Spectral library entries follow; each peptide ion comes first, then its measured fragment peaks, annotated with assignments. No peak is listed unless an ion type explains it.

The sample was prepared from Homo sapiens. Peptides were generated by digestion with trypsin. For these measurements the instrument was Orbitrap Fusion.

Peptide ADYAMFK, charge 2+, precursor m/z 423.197
[129.101, 1000] <y(1)-H2O>
[130.085, 537] <y(1)-NH3>
[136.075, 844] <imm. Y>
[147.112, 707] <y(1)>
[159.075, 228] <a(2)>
[187.070, 178] <b(2)>
[294.181, 340] <y(2)>
[496.265, 619] <y(4)>
[659.320, 849] <y(5)>
[774.345, 476] <y(6)>
Assignment confidence: 0.98

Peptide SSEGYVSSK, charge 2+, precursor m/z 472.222
[129.102, 23] <y(1)-H2O>
[130.086, 16] <y(1)-NH3>
[136.075, 42] <imm. Y>
[147.076, 246] <a(2)>
[147.112, 40] <y(1)>
[157.060, 94] <b(2)-H2O>
[175.071, 202] <b(2)>
[189.086, 56] <SE-CO internal>
[199.071, 38] <SE-H2O internal>
[217.081, 50] <SE internal>
[221.091, 20] <GY internal>
[234.144, 92] <y(2)>
[274.104, 15] <SEG internal>
[286.103, 104] <b(3)-H2O>
[303.167, 23] <y(3)-H2O>
[320.160, 22] <GYV internal>
[321.176, 378] <y(3)>
[332.125, 18] <EGY-H2O internal>
[343.123, 14] <b(4)-H2O>
[350.133, 30] <EGY internal>
[407.190, 17] <GYVS internal>
[420.245, 177] <y(4)>
[583.307, 120] <y(5)>
[622.316, 20] <y(6)-H2O>
[640.328, 1000] <y(6)>
[751.360, 249] <y(7)-H2O>
[769.370, 963] <y(7)>
[838.393, 67] <y(8)-H2O>
[856.400, 209] <y(8)>
Assignment confidence: 0.99

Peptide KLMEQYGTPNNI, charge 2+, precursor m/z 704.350
[132.102, 19] <y(1)>
[136.075, 23] <imm. Y>
[184.107, 11] <PN-CO internal>
[212.102, 93] <PN internal>
[229.118, 30] <y(2)-NH3>
[242.186, 12] <b(2)>
[246.144, 54] <y(2)>
[326.145, 104] <PNN internal>
[360.188, 19] <y(3)>
[373.226, 24] <b(3)>
[389.150, 16] <MEQ internal>
[439.229, 17] <y(4)-H2O>
[440.215, 54] <y(4)-NH3>
[457.241, 245] <y(4)>
[502.261, 31] <b(4)>
[515.756, 14] <b(9)-H2O++>
[558.282, 10] <y(5)>
[629.797, 12] <b(11)-H2O++>
[765.394, 15] <a(6)>
[793.393, 195] <b(6)>
[850.407, 73] <b(7)>
[923.469, 63] <a(8)>
[933.444, 357] <b(8)-H2O>
[934.425, 27] <b(8)-NH3>
[951.455, 1000] <b(8)>
[1144.533, 94] <b(10)-H2O>
[1162.545, 152] <b(10)>
[1259.581, 355] <b(11)-NH3>
[1276.597, 73] <b(11)>
Assignment confidence: 0.99

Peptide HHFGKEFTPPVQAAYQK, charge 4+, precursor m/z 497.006
[120.078, 86] <imm. F>
[129.101, 127] <y(1)-H2O>
[136.075, 208] <imm. Y>
[147.112, 75] <y(1)>
[258.144, 100] <y(2)-NH3>
[275.127, 82] <b(2)>
[275.170, 77] <y(2)>
[294.180, 61] <PPV internal>
[346.173, 71] <y(6)-NH3++>
[438.235, 96] <y(3)>
[509.269, 182] <y(4)>
[532.761, 56] <b(9)-NH3++>
[580.308, 366] <y(5)>
[630.319, 130] <b(11)-H2O++>
[639.326, 187] <b(11)++>
[691.344, 322] <y(6)-NH3>
[708.370, 361] <y(6)>
[807.438, 88] <y(7)>
[904.485, 53] <y(8)>
[966.456, 170] <b(8)-H2O>
[984.478, 366] <b(8)>
[1063.511, 319] <b(9)-H2O>
[1081.524, 1000] <b(9)>
Assignment confidence: 0.99